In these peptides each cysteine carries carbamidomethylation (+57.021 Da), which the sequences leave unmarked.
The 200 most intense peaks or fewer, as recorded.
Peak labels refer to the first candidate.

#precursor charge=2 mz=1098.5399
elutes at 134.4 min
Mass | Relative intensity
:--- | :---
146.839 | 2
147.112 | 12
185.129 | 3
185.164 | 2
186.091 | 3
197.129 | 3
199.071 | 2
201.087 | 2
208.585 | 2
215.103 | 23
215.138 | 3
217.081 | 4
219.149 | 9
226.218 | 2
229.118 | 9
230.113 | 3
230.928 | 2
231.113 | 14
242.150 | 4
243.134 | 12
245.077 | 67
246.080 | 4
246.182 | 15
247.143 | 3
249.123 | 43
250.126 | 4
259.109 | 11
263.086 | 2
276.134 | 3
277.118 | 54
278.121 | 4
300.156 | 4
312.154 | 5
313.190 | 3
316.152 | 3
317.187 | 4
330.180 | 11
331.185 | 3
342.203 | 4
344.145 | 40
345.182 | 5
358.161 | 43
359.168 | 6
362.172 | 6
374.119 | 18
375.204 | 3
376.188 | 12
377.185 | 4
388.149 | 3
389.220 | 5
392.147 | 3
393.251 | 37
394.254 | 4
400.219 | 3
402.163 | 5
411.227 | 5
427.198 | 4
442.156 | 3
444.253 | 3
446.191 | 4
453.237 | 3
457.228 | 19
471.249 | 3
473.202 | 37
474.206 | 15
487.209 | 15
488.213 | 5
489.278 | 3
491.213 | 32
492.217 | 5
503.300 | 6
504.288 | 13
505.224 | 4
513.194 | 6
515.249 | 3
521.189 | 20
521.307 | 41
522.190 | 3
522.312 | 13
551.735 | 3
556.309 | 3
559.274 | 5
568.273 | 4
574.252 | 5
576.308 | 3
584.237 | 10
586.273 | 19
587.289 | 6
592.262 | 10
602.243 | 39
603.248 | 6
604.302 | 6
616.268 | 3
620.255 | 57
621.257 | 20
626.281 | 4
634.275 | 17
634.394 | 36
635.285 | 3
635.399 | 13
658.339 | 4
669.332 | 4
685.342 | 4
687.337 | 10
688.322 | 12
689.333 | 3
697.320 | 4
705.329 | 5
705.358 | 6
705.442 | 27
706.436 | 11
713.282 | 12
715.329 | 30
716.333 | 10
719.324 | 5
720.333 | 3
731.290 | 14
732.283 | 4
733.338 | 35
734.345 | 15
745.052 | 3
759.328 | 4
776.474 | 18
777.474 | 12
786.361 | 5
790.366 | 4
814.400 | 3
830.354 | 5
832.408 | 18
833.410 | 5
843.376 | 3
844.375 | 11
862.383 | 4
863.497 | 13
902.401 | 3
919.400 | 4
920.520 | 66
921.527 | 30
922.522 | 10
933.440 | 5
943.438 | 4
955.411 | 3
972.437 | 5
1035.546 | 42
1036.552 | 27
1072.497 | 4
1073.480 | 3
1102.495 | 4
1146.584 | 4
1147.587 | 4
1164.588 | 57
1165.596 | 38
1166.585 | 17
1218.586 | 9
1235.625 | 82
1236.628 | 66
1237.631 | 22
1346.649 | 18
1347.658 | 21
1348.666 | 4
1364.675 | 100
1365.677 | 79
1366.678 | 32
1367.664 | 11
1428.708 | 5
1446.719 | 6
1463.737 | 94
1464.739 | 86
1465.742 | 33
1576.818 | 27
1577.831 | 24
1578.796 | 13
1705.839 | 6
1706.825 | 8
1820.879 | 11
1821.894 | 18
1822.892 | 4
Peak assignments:
| m/z | ion |
|---|---|
| 147.112 | y1 |
| 246.182 | y2 |
| 393.251 | y3 |
| 521.307 | y4 |
| 634.394 | y5 |
| 776.474 | y7 |
| 863.497 | y8 |
| 920.520 | y9 |
| 1035.546 | y10 |
| 1164.588 | y11 |
| 1235.625 | y12 |
| 1364.675 | y13 |
| 1463.737 | y14 |
| 1576.818 | y15 |
| 1820.879 | y17 |
| 277.118 | b2 |
| 376.188 | b3 |
| 491.213 | b4 |
| 620.255 | b5 |
| 733.338 | b6 |
| 832.408 | b7 |
| 503.300 | y4-H2O |
| 1146.584 | y11-H2O |
| 1346.649 | y13-H2O |
| 1446.719 | y14-NH3 |
| 259.109 | b2-H2O |
| 473.202 | b4-H2O |
| 602.243 | b5-H2O |
| 715.329 | b6-H2O |
| 814.400 | b7-H2O |
| 943.438 | b8-H2O |
| 249.123 | a2 |
| 592.262 | a5 |
| 185.129 | int AL |
| 201.087 | int EA |
| 215.103 | int VD |
| 215.138 | int EI-CO |
| 217.081 | int DE-CO |
| 219.149 | int FV-CO |
| 229.118 | int VE |
| 230.113 | int SAA |
| 242.150 | int LQ |
| 243.134 | int EI |
| 245.077 | int DE |
| 247.143 | int FV |
| 276.134 | int QF |
| 300.156 | int VEA |
| 342.203 | int EIV |
| 344.145 | int VDE |
| 358.161 | int DEI |
| 362.172 | int FVD |
| 375.204 | int QFV |
| 389.220 | int LQF |
| 457.228 | int VDEI |
| 246.080 | int DE isotope |
| 250.126 | a2 isotope |
| 278.121 | b2 isotope |
| 394.254 | y3 isotope |
| 474.206 | b4-H2O isotope |
| 492.217 | b4 isotope |
| 522.312 | y4 isotope |
| 603.248 | b5-H2O isotope |
| 621.257 | b5 isotope |
| 635.399 | y5 isotope |
| 716.333 | b6-H2O isotope |
| 734.345 | b6 isotope |
| 777.474 | y7 isotope |
| 833.410 | b7 isotope |
| 921.527 | y9 isotope |
| 922.522 | y9 2nd isotope |
| 1036.552 | y10 isotope |
| 1147.587 | y11-H2O isotope |
| 1165.596 | y11 isotope |
| 1236.628 | y12 isotope |
| 1237.631 | y12 2nd isotope |
| 1347.658 | y13-H2O isotope |
| 1348.666 | y13-H2O 2nd isotope |
| 1365.677 | y13 isotope |
| 1366.678 | y13 2nd isotope |
| 1464.739 | y14 isotope |
| 1465.742 | y14 2nd isotope |
| 1577.831 | y15 isotope |
| 1821.894 | y17 isotope |
| 1822.892 | y17 2nd isotope |
Peptide: EFVDEIVEAEDGSAALQFVK 99%
Modifications: none; Precursor error: +0.8 ppm; Cleavages seen: 17 of 19; Protein: Response regulator (B9G79_16825, A0A1Z3NCF6); Precursor neutral mass: 2195.065 Da; Order taken from the database: E1-F2

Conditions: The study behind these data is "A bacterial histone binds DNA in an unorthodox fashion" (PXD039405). Recorded for this sample: organism: Bdellovibrio bacteriovorus; material: cells; extract: whole cell extract; method: Q Exactive, HCD, 120 min gradient. Proteins were cut into peptides with trypsin. Fragmented by HCD.